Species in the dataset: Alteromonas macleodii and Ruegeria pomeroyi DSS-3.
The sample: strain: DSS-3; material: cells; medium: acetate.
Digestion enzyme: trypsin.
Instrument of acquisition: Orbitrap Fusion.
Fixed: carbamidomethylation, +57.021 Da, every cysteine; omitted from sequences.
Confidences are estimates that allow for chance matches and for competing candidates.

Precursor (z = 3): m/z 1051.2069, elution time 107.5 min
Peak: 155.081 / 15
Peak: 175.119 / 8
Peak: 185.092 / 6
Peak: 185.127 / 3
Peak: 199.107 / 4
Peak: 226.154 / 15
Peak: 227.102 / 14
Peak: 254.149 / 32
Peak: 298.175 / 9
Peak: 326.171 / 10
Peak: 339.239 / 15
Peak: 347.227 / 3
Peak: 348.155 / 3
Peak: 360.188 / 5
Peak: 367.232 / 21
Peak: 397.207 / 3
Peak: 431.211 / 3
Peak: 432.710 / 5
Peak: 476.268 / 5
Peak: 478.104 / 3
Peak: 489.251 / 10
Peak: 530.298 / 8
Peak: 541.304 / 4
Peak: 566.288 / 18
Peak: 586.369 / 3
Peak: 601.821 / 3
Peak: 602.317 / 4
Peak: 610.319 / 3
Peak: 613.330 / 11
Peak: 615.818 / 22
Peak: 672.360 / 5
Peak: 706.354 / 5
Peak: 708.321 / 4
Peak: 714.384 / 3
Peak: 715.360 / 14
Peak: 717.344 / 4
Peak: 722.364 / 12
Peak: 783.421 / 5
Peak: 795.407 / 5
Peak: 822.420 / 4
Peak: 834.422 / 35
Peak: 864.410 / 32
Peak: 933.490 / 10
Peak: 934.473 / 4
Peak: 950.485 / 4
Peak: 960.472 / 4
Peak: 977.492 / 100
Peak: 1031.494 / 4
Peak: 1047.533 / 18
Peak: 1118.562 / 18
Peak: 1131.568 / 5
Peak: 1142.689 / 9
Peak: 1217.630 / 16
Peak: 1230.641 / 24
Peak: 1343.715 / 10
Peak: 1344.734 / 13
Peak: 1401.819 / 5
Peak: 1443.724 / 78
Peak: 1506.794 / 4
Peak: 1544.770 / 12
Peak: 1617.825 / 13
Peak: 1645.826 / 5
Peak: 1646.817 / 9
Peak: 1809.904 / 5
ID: HGHVNYGVIPGVIYTTPEVANVGATEESLK
Conf.: near certain, 99%
Mods: none; Theoretical neutral mass: 3150.5986 Da; Precursor mass error: +0.1 ppm; Intensity explained: 75%; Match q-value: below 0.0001; Species: Ruegeria pomeroyi; Measured neutral mass: 3150.599 Da; Order taken from the database: H1-V4, N5-Y6, G7-V8, P10-G11, P17-E18, G23-A24, T25-E26, S28-K30
Fragment annotation:
int(PG)	155.081
int(TP)	199.107
int(PE)	227.102
int(PGV)	254.149
int(PEV)	326.171
y3	347.227
int(GVIP)	367.232
int(PEVA)	397.207
b4	431.211
b8 2+	432.710
y4	476.268
b9 2+	489.251
int(PGVIY)	530.298
b11 2+	566.288
int(PEVANV)	610.319
b12 2+	615.818
b13 2+	672.360
y6	706.354
b6	708.321
y14 2+	722.364
b15-H2O 2+	795.407
y8	834.422
b8	864.410
y9	933.490
b9-NH3	960.472
b9	977.492
y10	1047.533
y11	1118.562
b11	1131.568
y12	1217.630
b12	1230.641
b13	1343.715
y14	1443.724
b14	1506.794
y15	1544.770
y16	1645.826